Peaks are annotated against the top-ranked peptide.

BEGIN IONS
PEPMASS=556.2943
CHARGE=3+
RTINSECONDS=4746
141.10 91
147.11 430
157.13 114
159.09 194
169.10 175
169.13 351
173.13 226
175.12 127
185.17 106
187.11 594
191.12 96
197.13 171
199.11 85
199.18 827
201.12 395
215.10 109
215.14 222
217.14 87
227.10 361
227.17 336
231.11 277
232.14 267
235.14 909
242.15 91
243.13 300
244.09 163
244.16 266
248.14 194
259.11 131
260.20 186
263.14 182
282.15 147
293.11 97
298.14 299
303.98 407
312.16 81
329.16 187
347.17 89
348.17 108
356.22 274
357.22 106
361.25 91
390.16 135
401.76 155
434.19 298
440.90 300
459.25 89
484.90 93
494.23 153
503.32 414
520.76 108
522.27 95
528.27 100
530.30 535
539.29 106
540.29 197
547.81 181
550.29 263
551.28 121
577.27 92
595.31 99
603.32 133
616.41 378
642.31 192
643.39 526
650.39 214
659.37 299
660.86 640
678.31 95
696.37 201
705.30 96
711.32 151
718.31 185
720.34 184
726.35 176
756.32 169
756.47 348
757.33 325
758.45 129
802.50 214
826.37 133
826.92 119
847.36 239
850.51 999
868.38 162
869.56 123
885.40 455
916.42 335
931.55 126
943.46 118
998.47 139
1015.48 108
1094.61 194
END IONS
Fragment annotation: 660.86 [y11²⁺] | 147.11 [y1] | 503.32 [y5] | 616.41 [y6] | 440.90 [y11³⁺] | 298.14 [internal APE] | 550.29 [parent-H2O³⁺] | 847.36 [b7-H2O] | 802.50 [y7] | 696.37 [y12²⁺] | 248.14 [a2] | 1094.61 [y9] | 329.16 [b3-H2O] | 260.20 [y2] | 718.31 [b6-H2O] | 547.81 [y9²⁺] | 401.76 [y7²⁺] | 390.16 [internal PEY] | 603.32 [y10-H2O²⁺] | 259.11 [b2-NH3] | 931.55 [y8] | 539.29 [y9-NH3²⁺] | 357.22 [internal IAAT] | 361.25 [y3] | 347.17 [b3]
Proposed sequence: QFAPEYEK[Carboxymethyl]IAATLK
Match probability: 75%
Measured neutral mass: 1665.861 Da

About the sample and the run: Species: Bos taurus. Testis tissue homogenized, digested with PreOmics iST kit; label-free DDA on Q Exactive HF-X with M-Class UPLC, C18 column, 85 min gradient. Recorded for this sample: material: testes parenchyma. Protein digestion was performed with trypsin. The spectra were recorded with HCD fragmentation.